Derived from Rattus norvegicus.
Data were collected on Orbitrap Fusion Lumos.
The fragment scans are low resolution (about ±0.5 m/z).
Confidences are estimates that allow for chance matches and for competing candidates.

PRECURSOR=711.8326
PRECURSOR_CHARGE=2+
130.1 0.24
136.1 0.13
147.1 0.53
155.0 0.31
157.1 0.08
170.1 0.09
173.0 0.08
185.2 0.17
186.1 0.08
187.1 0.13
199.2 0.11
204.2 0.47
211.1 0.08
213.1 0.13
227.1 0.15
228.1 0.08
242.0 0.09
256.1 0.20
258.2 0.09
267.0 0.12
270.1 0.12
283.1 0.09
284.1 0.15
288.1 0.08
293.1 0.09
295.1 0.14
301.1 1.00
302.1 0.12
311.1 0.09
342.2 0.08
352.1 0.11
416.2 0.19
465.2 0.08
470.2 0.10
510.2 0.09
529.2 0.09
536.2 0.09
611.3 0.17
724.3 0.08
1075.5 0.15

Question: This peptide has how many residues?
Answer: Residues: 13.

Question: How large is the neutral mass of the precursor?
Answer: Multiplying (m/z − 1.00728) by 2 gives a neutral mass of 1421.651 Da.

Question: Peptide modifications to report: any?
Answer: Yes. To be listed: oxidation on M1.

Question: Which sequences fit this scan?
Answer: M(ox)FGSNLDLLDPGQ
Confidence in the match: 0.99
Next best: none

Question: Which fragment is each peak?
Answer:
147.1  y1
204.2  y2
301.1  y3
416.2  y4
529.2  y5
295.1  b2
352.1  b3
130.1  y1-NH3
187.1  y2-NH3
283.1  y3-H2O
284.1  y3-NH3
536.2  b5-NH3
267.0  a2

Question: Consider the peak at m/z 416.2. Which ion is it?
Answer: That peak, m/z 416.2, is y4: the last 4 residues (DPGQ), charge 1+.

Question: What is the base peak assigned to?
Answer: At m/z 301.1: y3, corresponding to the last 3 residues (PGQ), charge 1+.

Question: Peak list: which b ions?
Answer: b2 and b3.